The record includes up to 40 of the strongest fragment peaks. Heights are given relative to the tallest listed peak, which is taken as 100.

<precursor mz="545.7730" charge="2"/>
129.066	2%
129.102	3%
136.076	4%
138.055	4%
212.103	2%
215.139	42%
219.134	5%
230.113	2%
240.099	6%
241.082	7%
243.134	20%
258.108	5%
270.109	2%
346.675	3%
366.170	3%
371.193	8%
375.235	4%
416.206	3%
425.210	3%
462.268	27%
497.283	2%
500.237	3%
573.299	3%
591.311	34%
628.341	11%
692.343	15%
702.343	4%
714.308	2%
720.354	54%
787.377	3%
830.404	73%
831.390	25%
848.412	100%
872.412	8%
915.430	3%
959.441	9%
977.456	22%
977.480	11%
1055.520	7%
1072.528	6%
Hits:
1) LEQEESRTV, 99%
Mods: none
Theoretical neutral mass: 1089.5302 Da
Error: +1.1 ppm
Explained intensity: 82%
Cleavages seen: 7 of 8
Observed mass: 1089.531 Da
Residues the ladder does not order: T8-V9
Marked peaks: 215.139 [a2]; 219.134 [y2]; 230.113 [internal-EQ-CO]; 240.099 [internal-EQ-H2O]; 243.134 [b2]; 258.108 [internal-EQ]; 371.193 [b3]; 375.235 [y3]; 462.268 [y4]; 500.237 [b4]; 573.299 [y5-H2O]; 591.311 [y5]; 702.343 [y6-H2O]; 720.354 [y6]; 830.404 [y7-H2O]; 831.390 [y7-NH3]; 848.412 [y7]; 872.412 [b7]; 959.441 [y8-H2O]; 977.456 [y8]

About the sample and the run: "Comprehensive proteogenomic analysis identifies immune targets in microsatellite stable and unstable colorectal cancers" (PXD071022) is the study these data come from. This one is from Homo sapiens. The sample: material: primary tumor tissue (large intestine); clinical group: mucinous adenocarcinoma; extract: HLA class I peptides (W6/32 immunoprecipitation). There was no protease digestion in this experiment. The instrument in this experiment was Orbitrap Ascend.